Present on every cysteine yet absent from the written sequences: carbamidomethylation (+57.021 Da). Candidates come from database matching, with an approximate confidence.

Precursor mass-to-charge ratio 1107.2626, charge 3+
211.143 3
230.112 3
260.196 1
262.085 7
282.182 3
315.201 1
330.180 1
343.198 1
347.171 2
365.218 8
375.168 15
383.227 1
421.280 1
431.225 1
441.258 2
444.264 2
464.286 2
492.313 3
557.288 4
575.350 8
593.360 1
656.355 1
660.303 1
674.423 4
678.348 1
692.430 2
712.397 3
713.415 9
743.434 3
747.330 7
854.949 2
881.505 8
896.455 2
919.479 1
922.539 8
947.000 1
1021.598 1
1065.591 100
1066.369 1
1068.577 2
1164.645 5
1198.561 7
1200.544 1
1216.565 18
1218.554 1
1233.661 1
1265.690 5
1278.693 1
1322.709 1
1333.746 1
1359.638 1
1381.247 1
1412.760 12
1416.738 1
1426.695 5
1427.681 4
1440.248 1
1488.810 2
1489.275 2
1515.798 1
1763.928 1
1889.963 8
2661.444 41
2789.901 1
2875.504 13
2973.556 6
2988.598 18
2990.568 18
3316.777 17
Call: M[+15.9949]NIPSTSPWSVPLPLATVFTVPSPAPEVQLK
Confidence in the match: 90%
Molecular formula: C154H243N35O44S | Monoisotopic mass: 3318.7574 Da | Precursor error: +2.6 ppm | Explained intensity: 53% | Cleavages seen: 14 of 30 | Organism: Mus musculus | Residues whose order the peaks leave open: M1-N2, P4-S5, P8-V11, P12-L13, P14-V18, P22-S23, P24-A25, P26-Q29, L30-K31
Peak annotations: 1065.591 y10+, 1216.565 b11+, 375.168 b3+, 1412.760 y13+, 713.415 y6+, 881.505 y8+, 1889.963 b18-H2O+, 262.085 b2+, 1198.561 b11-H2O+, 747.330 b7+, 1426.695 b13+, 1265.690 y12+, 1164.645 y11+, 211.143 int(IP), 282.182 int(PLA), 492.313 int(PLPLA), 441.258 y8++, 347.171 a3+, 593.360 int(PLPLAT), 1381.247 y26++, 660.303 b6+, 383.227 int(PLAT), 421.280 int(PLPL), 1278.693 y24-NH3++, 260.196 y2+

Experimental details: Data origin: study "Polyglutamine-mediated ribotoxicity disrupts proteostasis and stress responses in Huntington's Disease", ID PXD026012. The study covers Homo sapiens and Mus musculus. Experimental condition: method: HCD, Orbitrap MS/MS peak list (MaxQuant). Proteolysis: trypsin. Fragments with a clear isotope pattern were recalculated as singly charged ions.